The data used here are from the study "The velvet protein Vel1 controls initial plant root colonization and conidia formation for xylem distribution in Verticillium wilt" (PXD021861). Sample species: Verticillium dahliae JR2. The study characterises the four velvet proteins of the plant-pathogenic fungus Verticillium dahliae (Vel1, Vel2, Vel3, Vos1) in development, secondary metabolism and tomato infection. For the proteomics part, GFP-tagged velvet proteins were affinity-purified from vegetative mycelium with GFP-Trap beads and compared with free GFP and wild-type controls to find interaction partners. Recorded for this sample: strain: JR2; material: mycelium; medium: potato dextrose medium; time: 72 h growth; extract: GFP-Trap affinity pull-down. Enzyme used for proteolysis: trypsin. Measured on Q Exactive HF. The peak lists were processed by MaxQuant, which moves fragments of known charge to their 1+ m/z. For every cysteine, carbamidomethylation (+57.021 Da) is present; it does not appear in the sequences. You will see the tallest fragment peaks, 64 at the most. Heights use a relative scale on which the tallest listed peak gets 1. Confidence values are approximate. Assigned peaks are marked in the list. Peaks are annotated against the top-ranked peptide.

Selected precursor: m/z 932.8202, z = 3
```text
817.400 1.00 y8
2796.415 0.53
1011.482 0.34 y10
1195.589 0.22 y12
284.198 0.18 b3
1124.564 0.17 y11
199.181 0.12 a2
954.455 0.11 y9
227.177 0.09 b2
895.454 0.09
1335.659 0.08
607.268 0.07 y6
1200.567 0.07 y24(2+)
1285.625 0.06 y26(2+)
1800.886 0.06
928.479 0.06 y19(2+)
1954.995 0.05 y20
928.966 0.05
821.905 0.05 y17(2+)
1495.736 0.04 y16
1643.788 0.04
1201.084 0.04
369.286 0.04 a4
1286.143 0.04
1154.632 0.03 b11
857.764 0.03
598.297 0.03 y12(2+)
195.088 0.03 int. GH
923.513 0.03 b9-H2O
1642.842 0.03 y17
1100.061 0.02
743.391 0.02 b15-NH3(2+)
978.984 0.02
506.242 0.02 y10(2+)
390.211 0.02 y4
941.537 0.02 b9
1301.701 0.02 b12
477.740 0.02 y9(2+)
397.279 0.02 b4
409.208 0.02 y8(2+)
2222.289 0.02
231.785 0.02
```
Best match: ILGLSDDKVNVFGGSVAIGHPLGCSGAR, 99%
Molecular formula: C121H198N36O38S
Calculated mass: 2795.4388 Da
Precursor error: -0.0 ppm
From protein: acetyl-CoA C-acetyltransferase (BJF96_g4310, A0A2J8ECN1)
Taxon: Verticillium dahliae
Order not shown by the fragments: S5-K8, N10-V11, G13-V16, P21-L22, G23-C24, S25-R28